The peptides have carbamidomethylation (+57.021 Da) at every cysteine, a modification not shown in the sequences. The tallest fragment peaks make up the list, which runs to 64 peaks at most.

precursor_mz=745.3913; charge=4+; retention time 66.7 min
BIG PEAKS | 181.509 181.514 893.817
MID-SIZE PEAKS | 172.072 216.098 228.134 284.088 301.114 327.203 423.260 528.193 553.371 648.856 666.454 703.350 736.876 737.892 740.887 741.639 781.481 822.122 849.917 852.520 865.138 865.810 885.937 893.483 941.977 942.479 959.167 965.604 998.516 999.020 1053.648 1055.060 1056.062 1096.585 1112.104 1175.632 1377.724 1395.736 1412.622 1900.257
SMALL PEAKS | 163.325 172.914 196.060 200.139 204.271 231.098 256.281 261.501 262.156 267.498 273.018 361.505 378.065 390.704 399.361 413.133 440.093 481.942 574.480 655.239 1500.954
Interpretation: NGESQLQLLILALLDKEHEMPGTSWR, 0.90
Modifications: none
Mass error: +1.0 ppm
Matched intensity: 21%
Bond coverage: 8 of 25
From protein: PAS domain-containing protein (CHLRE_13g587550v5, A0A2K3D0V2)
Location: 1047-1072
Taxon: Chlamydomonas reinhardtii
Observed mass: 2977.536 Da
Order taken from the database: N1-G2, S4-L6, Q7-L8, L11-A12, L13-M20, P21-R26
Ion assignments: 172.07 = b2, 284.09 = b3-NH3, 301.11 = b3, 703.35 = y6, 740.89 = p-H2O++++, 849.92 = y14++, 893.48 = y23+++, 941.98 = y16++, 942.48 = y16++ isotope, 998.52 = y17++, 1055.06 = y18++, 1175.63 = y20++, 1395.74 = y24-NH3++

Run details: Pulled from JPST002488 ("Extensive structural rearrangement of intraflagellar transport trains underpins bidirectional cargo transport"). Species of origin: Chlamydomonas reinhardtii. Sample details: strain: CC-4422 (dhc1b-3, mt+); genotype: dhc1b-3 temperature-sensitive dynein-2 heavy chain mutant; material: cilia; treatment: 34 °C for 10 hours, in situ DSSO cross-linking; medium: Tris-acetate-phosphate (TAP); extract: DSSO cross-linked peptides, size exclusion chromatography fraction; fraction: SEC A4. Cleavage enzyme: trypsin. The measurements were made on Orbitrap Eclipse.